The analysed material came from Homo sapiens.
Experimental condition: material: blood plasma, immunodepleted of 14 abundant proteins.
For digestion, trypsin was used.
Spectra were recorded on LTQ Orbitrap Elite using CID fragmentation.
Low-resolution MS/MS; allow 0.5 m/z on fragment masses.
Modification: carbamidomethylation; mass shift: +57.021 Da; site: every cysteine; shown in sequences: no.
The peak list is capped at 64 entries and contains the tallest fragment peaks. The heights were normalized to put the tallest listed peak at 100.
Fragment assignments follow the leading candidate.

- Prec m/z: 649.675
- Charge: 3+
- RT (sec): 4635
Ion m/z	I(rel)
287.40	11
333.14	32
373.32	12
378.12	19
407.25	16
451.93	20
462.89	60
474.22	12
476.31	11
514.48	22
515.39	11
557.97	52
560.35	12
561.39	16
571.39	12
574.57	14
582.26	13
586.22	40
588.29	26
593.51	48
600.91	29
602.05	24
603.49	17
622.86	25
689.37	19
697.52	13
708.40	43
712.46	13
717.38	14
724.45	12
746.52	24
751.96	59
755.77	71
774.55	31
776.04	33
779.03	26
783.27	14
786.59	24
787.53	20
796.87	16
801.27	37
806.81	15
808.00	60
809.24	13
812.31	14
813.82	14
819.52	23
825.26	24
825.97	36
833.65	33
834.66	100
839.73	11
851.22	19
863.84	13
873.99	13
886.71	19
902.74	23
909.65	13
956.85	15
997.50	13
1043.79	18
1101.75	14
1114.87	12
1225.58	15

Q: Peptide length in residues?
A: Number of residues: 18.

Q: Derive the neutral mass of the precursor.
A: Neutral mass: 1946.003 Da; formula: (m/z − 1.00728) × 3.

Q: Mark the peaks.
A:
- y3 +SAR, 333.14
- y5 +QV, 560.35
- y6 +W, 746.52
- y7 +S, 833.65
- y13++, 708.40
- y14++ +S, 751.96
- b10, 1043.79
- b11 +A, 1114.87
- b11++, 557.97
- b15++, 808.00
- b5-H2O, 514.48

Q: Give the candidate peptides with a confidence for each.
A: ALFLSPSAQQASWQVSAR (0.99)

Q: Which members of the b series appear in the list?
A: b10, b11 and b15.

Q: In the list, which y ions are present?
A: y3, y5, y6, y7, y13 and y14.

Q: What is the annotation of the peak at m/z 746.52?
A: m/z 746.52 corresponds to y6, i.e. the last 6 residues (WQVSAR), charge 1+.